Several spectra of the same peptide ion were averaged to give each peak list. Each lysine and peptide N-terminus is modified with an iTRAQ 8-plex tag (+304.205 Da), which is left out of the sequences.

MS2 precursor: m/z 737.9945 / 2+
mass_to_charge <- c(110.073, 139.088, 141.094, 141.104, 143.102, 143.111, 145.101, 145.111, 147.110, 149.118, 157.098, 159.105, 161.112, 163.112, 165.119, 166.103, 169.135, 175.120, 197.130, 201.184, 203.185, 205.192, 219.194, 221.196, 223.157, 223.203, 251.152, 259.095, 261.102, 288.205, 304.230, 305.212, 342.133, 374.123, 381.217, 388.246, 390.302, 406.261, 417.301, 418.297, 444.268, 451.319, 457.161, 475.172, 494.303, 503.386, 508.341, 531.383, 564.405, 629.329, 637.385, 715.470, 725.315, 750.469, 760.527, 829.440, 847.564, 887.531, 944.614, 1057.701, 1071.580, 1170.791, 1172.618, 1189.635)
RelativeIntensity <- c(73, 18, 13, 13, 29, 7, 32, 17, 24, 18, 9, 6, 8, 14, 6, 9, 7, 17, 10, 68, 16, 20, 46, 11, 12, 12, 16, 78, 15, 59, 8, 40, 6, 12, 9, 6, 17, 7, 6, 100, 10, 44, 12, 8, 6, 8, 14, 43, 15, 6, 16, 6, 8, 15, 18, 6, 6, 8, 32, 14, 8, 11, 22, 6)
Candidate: ILPSPVIK
Match confidence: confident, 99%
Also possible: -
Formula: C56[13C]14H123N15[15N]2O16
Theoretical neutral mass: 1473.9744 Da
Protein's organism: Escherichia coli
Peak annotations:
b1	418.297
y1	451.319
b2	531.383
intact tag	305.212
y6	944.614
y4	760.527
a1	390.302
y2	564.405
y7	1057.701
internal PSPV	381.217
a2	503.386
b4	715.470
internal PSPVI	494.303
y5	847.564

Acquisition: The sample is from Escherichia coli. Fragmented using HCD.